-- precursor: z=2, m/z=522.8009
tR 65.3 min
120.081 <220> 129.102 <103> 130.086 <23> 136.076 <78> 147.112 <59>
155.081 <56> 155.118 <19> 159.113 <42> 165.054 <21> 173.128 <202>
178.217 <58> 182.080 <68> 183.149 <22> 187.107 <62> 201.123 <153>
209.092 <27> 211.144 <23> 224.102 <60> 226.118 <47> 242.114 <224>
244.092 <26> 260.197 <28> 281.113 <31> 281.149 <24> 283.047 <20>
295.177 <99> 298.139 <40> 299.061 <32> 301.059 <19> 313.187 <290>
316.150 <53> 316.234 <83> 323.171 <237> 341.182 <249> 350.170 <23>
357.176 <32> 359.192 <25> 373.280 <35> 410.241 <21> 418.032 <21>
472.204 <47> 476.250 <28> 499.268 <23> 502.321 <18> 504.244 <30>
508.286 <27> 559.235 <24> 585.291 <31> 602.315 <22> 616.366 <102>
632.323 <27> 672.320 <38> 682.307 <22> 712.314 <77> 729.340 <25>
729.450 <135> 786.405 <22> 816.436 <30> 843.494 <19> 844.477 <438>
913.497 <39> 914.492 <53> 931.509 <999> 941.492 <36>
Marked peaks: 147.112 = y1 +K; 260.197 = y2 +L; 373.280 = y3 +L; 502.321 = y4 +E; 616.366 = y5 +N; 729.450 = y6 +L; 844.477 = y7 +D; 931.509 = y8 +S; 201.123 = b2 +IS; 316.150 = b3 +D; 672.320 = b6 +LNE; 129.102 = y1-H2O; 130.086 = y1-NH3; 913.497 = y8-H2O; 298.139 = b3-H2O; 173.128 = a2; 244.092 = internal-NE; 357.176 = internal-LNE; 472.204 = internal-DLNE
Leading candidate: ISDLNELLK (confidence 99%)
Calculated mass: 1043.5863 Da | Mass error: +0.9 ppm | Share of listed intensity explained: 49% | Organism: Homo sapiens | Neutral mass: 1043.587 Da | Order not shown by the fragments: none

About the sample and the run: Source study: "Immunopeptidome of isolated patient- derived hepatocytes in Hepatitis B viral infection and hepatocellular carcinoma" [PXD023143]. Derived from Homo sapiens. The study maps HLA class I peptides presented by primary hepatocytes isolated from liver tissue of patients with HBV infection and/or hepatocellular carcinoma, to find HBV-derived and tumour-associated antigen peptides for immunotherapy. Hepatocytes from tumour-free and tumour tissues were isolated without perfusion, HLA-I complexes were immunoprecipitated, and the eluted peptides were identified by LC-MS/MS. Recorded for this sample: extract: HLA-I bound peptides (immunoprecipitation). No enzymatic digestion preceded the measurement of these peptides. Precursors were fragmented using HCD; instrument: Orbitrap Fusion Lumos.